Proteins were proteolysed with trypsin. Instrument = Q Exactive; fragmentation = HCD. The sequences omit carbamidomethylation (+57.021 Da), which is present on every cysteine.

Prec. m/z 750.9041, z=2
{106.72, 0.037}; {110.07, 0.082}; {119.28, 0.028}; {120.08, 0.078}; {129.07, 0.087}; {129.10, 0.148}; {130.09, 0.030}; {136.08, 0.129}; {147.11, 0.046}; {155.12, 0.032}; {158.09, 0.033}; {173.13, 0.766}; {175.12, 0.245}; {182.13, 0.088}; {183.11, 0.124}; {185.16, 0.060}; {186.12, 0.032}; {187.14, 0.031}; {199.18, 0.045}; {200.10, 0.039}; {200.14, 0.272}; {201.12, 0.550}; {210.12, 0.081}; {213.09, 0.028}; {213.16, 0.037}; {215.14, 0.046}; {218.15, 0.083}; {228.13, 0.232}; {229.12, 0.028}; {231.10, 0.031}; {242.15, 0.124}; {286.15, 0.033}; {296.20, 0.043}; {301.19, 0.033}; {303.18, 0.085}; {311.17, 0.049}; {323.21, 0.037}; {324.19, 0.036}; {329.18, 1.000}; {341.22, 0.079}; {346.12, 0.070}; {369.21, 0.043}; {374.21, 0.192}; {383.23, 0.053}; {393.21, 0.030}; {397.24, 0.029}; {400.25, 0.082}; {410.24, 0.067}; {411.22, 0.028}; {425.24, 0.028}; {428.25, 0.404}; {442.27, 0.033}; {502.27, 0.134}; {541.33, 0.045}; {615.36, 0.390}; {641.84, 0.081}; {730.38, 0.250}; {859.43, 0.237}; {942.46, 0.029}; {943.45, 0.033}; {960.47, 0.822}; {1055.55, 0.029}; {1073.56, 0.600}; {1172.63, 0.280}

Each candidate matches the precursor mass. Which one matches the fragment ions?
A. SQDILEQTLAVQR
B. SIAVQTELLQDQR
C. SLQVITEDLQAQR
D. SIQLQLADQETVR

Final answer: C, SLQVITEDLQAQR.

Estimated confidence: secure
Assigned peaks: 329.18 -> b3, 960.47 -> y8, 173.13 -> a2, 1073.56 -> y9, 201.12 -> b2, 428.25 -> b4, 615.36 -> y5, 1172.63 -> y10, 200.14 -> internal QV-CO, 730.38 -> y6, 175.12 -> y1, 859.43 -> y7, 228.13 -> internal QV, 374.21 -> y3, 502.27 -> y4, 183.11 -> b2-H2O, 242.15 -> internal LQ, 303.18 -> y2, 400.25 -> a4, 641.84 -> y11-H2O^2, 341.22 -> internal LQV, 346.12 -> internal TED, 410.24 -> b4-H2O, 185.16 -> internal VI-CO, 311.17 -> b3-H2O, 215.14 -> internal IT, 541.33 -> b5, 200.10 -> internal QA, 213.16 -> internal VI, 158.09 -> y1-NH3, 943.45 -> y8-NH3, 301.19 -> a3, 286.15 -> y2-NH3, 442.27 -> internal QVIT, 187.14 -> internal IT-CO, 231.10 -> internal TE, 1055.55 -> y9-H2O, 942.46 -> y8-H2O, 213.09 -> internal TE-H2O, 229.12 -> internal DL, 411.22 -> b4-NH3